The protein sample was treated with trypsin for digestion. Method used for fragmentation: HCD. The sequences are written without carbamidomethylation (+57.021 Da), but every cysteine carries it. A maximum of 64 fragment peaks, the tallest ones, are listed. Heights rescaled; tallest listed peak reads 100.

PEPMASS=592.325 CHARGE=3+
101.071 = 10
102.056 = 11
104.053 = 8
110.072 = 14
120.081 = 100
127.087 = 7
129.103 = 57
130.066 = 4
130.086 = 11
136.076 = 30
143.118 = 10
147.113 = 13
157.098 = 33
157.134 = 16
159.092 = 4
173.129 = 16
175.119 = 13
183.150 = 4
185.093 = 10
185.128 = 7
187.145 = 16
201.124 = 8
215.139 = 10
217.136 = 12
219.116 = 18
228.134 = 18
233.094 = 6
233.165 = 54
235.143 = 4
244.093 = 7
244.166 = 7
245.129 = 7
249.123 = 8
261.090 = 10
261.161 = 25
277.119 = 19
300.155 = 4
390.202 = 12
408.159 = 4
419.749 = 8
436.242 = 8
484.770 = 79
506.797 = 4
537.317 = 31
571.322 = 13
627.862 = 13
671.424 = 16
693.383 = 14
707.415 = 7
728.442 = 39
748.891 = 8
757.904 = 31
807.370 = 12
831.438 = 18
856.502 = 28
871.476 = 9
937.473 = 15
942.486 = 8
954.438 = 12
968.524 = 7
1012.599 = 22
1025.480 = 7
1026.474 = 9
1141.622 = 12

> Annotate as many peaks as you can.
147.113 (y1); 671.424 (y6); 728.442 (y7); 856.502 (y8); 1012.599 (y10); 506.797 (y10^2+); 1141.622 (y11); 571.322 (y11^2+); 627.862 (y12^2+); 693.383 (y13^2+); 757.904 (y14^2+); 831.438 (y15^2+); 261.161 (b2); 390.202 (b3); 129.103 (y1-H2O); 130.086 (y1-NH3); 419.749 (y8-H2O^2+); 748.891 (y14-H2O^2+); 233.165 (a2); 157.098 (internal GV); 228.134 (internal VQ); 233.094 (internal EM-CO); 249.123 (internal FE-CO); 261.090 (internal EM); 277.119 (internal FE); 300.155 (internal LEG); 408.159 (internal FEM); 101.071 (Imm-Q); 102.056 (Imm-E); 104.053 (Imm-M); 120.081 (Imm-F)

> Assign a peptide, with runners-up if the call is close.
IFEMLEGVQGPTAVRK, 99%